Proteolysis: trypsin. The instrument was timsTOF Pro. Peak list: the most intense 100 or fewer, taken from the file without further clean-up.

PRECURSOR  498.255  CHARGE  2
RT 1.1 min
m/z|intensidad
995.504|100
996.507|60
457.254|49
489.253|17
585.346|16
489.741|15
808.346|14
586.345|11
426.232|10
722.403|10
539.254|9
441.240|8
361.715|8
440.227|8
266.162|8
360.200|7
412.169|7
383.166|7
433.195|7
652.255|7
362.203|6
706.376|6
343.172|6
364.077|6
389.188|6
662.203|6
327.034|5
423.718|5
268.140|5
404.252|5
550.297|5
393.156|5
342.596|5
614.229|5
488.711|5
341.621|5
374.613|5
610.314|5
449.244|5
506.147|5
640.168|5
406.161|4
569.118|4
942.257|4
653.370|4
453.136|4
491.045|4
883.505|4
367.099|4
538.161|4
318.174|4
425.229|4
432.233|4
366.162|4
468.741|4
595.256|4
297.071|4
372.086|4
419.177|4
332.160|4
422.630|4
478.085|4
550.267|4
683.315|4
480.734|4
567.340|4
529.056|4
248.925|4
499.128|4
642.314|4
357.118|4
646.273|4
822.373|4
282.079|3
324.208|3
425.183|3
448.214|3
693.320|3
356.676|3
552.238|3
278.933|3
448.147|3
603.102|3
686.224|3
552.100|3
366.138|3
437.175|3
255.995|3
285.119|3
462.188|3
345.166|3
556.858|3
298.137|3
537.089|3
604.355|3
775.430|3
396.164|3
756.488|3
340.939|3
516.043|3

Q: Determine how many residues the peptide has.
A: Number of residues: 9.

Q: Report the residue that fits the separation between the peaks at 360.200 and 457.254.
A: The distance between the peaks is 97.054, which fits the residue mass of proline (P), 97.053.

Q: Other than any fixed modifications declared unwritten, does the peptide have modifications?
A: No reportable modification.

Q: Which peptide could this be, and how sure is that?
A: DGTHKPGQR
Confidence: 99%

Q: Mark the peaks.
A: 360.200 is y3, 457.254 is y4, 585.346 is y5, 722.403 is y6, 539.254 is b5, 693.320 is b7, 343.172 is y3-NH3, 440.227 is y4-NH3, 432.233 is y8-NH3++, 393.156 is b4-H2O, 489.253 is precursor-H2O++, 489.741 is precursor-NH3++, 995.504 is precursor, 586.345 is y5 13C, 996.507 is precursor 13C

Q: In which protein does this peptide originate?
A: GntR-family transcriptional regulator (CCNA_01037, A0A0H3C702), residues 25 to 33.

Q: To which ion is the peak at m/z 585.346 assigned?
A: m/z 585.346 is y5: the last 5 residues (KPGQR), charge 1+.

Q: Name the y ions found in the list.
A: y3, y4, y5 and y6.